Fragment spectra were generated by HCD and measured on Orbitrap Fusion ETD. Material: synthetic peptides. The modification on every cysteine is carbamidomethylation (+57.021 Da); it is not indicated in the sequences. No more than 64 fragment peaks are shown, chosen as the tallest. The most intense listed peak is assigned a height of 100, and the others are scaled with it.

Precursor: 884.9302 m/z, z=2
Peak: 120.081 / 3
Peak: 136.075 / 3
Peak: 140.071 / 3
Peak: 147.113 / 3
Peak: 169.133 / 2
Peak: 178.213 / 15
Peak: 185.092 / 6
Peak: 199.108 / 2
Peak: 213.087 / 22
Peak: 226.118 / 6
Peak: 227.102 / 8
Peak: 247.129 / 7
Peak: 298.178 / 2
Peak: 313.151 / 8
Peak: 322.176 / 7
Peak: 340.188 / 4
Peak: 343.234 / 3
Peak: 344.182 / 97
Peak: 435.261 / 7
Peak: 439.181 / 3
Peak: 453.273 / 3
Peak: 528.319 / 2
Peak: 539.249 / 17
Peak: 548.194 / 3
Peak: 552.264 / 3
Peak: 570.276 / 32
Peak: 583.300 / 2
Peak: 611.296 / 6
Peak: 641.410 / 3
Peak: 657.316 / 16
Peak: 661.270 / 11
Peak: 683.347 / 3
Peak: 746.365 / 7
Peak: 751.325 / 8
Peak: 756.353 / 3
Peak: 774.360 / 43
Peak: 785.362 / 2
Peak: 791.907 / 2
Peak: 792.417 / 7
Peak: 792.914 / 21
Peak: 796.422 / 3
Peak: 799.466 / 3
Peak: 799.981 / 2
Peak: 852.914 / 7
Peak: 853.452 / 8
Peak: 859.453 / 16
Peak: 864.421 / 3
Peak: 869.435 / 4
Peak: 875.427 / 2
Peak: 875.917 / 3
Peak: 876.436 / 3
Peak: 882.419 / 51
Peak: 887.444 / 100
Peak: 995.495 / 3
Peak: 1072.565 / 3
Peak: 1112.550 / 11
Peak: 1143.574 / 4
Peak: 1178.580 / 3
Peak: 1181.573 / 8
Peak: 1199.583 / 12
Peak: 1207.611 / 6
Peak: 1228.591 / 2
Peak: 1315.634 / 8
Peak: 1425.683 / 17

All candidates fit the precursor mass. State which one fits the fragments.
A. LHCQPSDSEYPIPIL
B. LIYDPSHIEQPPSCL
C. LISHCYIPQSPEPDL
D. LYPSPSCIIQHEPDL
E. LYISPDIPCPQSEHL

C. Per candidate, the matched b and y ions number 1 for A, 0 for B, 13 for C, 3 for D and 0 for E.

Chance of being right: 99%
Labelled peaks: 887.444 b7 | 344.182 y3 | 882.419 y8 | 774.360 b6 | 570.276 y5 | 213.087 internal PD | 539.249 internal PQSPE | 1425.683 b12 | 859.453 a7 | 657.316 y6 | 1199.583 b10 | 1112.550 b9 | 1181.573 b10-H2O | 227.102 internal PE | 313.151 internal PQS | 247.129 y2 | 746.365 a6 | 611.296 b5 | 185.092 internal SP | 226.118 internal PQ | 869.435 b7-H2O | 875.917 p-H2O 2+ | 552.264 y5-H2O | 548.194 internal SHCY | 756.353 b6-H2O | 439.181 internal PEPD | 136.075 immonium Y | 995.495 y9 | 785.362 y7 | 199.108 internal PE-CO | 583.300 a5